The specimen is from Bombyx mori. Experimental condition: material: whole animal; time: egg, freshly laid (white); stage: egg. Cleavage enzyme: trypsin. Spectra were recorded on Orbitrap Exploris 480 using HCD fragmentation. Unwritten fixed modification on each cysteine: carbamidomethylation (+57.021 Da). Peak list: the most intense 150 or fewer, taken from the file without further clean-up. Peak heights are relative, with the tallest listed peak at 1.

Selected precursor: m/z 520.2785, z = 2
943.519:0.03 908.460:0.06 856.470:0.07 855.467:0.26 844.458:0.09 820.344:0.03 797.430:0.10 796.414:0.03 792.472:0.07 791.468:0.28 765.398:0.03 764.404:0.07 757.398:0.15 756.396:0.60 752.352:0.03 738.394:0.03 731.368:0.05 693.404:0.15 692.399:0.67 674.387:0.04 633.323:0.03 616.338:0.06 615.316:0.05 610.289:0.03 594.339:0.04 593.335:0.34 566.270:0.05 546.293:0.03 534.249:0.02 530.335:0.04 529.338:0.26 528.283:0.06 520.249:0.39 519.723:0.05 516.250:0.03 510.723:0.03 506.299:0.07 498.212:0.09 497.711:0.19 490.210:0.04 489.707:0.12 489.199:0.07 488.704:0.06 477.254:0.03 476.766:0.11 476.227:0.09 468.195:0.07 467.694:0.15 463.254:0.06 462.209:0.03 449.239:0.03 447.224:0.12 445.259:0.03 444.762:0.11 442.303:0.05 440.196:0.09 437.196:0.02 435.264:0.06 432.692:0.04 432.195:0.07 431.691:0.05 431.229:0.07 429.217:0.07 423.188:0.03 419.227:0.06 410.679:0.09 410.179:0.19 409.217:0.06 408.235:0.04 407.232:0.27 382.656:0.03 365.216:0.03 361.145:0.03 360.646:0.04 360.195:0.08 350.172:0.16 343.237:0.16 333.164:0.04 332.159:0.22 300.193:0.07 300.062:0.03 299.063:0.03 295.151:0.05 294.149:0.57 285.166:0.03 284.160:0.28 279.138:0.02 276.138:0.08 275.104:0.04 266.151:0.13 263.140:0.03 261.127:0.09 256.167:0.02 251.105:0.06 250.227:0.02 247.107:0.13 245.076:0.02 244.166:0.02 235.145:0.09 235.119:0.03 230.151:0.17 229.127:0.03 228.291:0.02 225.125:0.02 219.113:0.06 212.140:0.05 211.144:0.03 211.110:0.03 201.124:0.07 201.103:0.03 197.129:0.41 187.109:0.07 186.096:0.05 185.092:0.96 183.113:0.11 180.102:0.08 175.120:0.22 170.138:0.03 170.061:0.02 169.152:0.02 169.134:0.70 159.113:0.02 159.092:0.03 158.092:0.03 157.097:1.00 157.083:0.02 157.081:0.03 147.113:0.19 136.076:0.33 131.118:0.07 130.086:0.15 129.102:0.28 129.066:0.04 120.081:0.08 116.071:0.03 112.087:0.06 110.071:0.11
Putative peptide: SPVYSVIM[Oxidation]K, high, 99%
Chemical formula: C47H78N10O14S | Theoretical neutral mass: 1038.5420 Da | Mass error: +0.5 ppm | Bonds covered: 8 of 8 | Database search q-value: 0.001 | From protein: Egg-specific protein (693022, Q17219) | Taxon: Bombyx mori | Neutral mass: 1038.542 Da | Residues whose order the peaks leave open: none
Marked peaks: 157.097 -> a2 | 185.092 -> b2 | 169.134 -> int. PV-CO | 692.399 -> y6-CH4SO | 756.396 -> y6 | 294.149 -> y2 | 197.129 -> int. PV | 593.335 -> y5 | 136.076 -> Imm-Y | 284.160 -> b3 | 791.468 -> y7-CH4SO | 129.102 -> y1-H2O | 407.232 -> y3 | 855.467 -> y7 | 529.338 -> y5-CH4SO | 332.159 -> int. VYS-H2O | 147.113 -> y1 | 230.151 -> y2-CH4SO | 343.237 -> y3-CH4SO | 350.172 -> int. VYS | 693.404 -> y6-CH4SO 13C | 757.398 -> y6 13C | 130.086 -> y1-NH3 | 266.151 -> b3-H2O | 447.224 -> b4 | 444.762 -> y8-CH4SO^2 | 476.766 -> y8^2 | 261.127 -> int. IM[Oxidation] | 235.145 -> int. VY-CO | 276.138 -> y2-H2O | 360.195 -> int. PVY | 300.193 -> int. SVI | 429.217 -> b4-H2O | 856.470 -> y7 13C | 792.472 -> y7-CH4SO 13C | 187.109 -> int. SV | 506.299 -> y4 | 463.254 -> int. YSVI | 419.227 -> y7-H2O^2 | 251.105 -> int. YS | 442.303 -> y4-CH4SO | 295.151 -> y2 13C | 615.316 -> b6-H2O | 186.096 -> b2 13C | 594.339 -> y5 13C | 408.235 -> y3 13C | 333.164 -> int. VYS-H2O 13C | 516.250 -> b5-H2O | 170.138 -> int. PV-CO 13C | 546.293 -> int. PVYSV | 449.239 -> int. VYSV | 263.140 -> int. VY | 633.323 -> b6 | 285.166 -> b3 13C | 738.394 -> y6-H2O | 256.167 -> a3 | 159.113 -> int. SV-CO